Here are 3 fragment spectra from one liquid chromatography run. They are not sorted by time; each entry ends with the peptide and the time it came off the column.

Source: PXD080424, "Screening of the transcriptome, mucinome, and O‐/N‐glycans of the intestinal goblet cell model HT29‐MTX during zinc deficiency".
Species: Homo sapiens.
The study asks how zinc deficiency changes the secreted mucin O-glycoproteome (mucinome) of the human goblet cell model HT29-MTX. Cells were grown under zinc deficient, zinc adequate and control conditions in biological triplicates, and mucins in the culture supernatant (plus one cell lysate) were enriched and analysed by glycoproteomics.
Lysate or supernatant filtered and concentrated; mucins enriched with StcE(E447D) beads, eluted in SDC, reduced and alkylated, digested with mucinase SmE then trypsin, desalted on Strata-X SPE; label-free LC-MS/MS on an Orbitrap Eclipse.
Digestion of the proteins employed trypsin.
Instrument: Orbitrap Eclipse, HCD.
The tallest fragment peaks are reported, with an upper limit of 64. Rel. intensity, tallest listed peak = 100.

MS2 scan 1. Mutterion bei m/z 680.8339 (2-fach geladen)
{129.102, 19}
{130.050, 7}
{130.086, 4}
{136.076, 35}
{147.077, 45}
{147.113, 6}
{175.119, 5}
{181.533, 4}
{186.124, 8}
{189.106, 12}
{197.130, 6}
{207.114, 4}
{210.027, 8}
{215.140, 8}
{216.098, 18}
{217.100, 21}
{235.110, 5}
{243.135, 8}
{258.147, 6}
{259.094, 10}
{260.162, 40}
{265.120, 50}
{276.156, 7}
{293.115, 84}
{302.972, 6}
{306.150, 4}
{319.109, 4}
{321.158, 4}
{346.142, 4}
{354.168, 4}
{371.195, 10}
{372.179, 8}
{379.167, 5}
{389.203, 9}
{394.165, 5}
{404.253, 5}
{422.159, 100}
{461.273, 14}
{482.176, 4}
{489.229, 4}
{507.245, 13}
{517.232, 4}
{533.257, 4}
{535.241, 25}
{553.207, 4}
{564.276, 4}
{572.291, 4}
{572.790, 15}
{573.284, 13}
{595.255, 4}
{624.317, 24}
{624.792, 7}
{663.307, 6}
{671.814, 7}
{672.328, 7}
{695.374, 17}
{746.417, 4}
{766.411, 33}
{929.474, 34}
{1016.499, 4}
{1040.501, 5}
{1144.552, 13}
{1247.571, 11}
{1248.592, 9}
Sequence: ICSQYAAYGKEK, probability 99%
Assignments: 147.113 [y1], 276.156 [y2], 404.253 [y3], 461.273 [y4], 695.374 [y6], 766.411 [y7], 929.474 [y8], 572.790 [y10²⁺], 1247.571 [y11], 217.100 [b2], 595.255 [b5], 129.102 [y1-H2O], 130.086 [y1-NH3], 258.147 [y2-H2O], 1040.501 [y9-NH3], 564.276 [y10-NH3²⁺], 189.106 [a2], 319.109 [int(CSQ)], 136.076 [imm Y]
tR = 31.6 min

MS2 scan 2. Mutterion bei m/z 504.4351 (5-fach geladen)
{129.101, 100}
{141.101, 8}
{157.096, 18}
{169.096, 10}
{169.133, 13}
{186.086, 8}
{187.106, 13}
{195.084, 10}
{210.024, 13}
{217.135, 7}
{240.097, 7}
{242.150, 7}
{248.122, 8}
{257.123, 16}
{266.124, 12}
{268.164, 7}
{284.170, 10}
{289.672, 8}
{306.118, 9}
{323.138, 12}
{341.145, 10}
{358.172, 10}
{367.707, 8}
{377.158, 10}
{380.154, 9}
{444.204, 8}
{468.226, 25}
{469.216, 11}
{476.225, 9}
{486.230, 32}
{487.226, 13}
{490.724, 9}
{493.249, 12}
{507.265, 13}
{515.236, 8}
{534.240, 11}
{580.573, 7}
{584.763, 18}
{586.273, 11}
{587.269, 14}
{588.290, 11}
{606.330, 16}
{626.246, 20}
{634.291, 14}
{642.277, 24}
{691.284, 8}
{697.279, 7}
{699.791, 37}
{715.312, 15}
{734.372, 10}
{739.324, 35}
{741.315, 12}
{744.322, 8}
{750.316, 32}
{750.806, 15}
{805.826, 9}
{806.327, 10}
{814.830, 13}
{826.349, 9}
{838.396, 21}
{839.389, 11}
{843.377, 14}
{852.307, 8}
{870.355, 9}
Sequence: GVLQGHAVQETDDTSHQEAAC(+57.02)HK, probability 99%
Assignments: 284.170 [y2], 444.204 [y3], 515.236 [y4], 586.273 [y5], 715.312 [y6], 843.377 [y7], 490.724 [y8²⁺], 534.240 [y9²⁺], 584.763 [y10²⁺], 642.277 [y11²⁺], 699.791 [y12²⁺], 750.316 [y13²⁺], 814.830 [y14²⁺], 157.096 [b2], 838.396 [b16²⁺], 826.349 [y7-NH3], 691.284 [y12-NH3²⁺], 741.315 [y13-H2O²⁺], 805.826 [y14-H2O²⁺], 806.327 [y14-NH3²⁺], 870.355 [y15-NH3²⁺], 129.101 [a2], 186.086 [int(QG)], 242.150 [int(LQ)], 266.124 [int(HQ)]
tR = 29.4 min

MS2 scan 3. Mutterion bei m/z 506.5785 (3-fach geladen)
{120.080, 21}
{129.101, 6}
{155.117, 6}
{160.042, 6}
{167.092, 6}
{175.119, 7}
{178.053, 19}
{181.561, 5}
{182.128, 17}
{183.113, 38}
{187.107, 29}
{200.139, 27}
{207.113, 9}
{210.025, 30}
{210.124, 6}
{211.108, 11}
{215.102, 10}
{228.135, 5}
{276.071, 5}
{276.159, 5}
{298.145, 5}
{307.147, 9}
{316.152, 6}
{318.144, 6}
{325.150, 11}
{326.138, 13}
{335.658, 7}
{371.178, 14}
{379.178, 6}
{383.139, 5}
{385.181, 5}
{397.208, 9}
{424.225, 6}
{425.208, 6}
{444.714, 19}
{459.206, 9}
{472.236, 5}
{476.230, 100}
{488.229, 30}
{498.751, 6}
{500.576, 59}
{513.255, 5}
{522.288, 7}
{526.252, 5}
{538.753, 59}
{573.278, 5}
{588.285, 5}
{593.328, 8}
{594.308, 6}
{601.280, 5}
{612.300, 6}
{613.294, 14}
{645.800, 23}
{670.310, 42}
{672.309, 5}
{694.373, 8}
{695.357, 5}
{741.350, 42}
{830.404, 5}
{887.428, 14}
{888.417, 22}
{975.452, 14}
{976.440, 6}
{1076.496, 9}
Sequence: QVDVTSFAGHPCTR, probability 99%
Assignments: 175.119 [y1], 379.178 [y3], 476.230 [y4], 613.294 [y5], 307.147 [y5²⁺], 670.310 [y6], 335.658 [y6²⁺], 741.350 [y7], 371.178 [y7²⁺], 888.417 [y8], 444.714 [y8²⁺], 975.452 [y9], 488.229 [y9²⁺], 1076.496 [y10], 538.753 [y10²⁺], 588.285 [y11²⁺], 645.800 [y12²⁺], 228.135 [b2], 672.309 [b13²⁺], 459.206 [y4-NH3], 298.145 [y5-H2O²⁺], 210.124 [b2-H2O], 211.108 [b2-NH3], 325.150 [b3-H2O], 326.138 [b3-NH3], 424.225 [b4-H2O], 425.208 [b4-NH3], 526.252 [b5-NH3], 612.300 [b6-H2O], 830.404 [b8-H2O], 887.428 [b9-H2O], 200.139 [a2], 500.576 [precursor-H2O³⁺], 187.107 [int(VD-CO)], 215.102 [int(VD)], 316.152 [int(DVT)], 120.080 [imm F]
tR = 42.1 min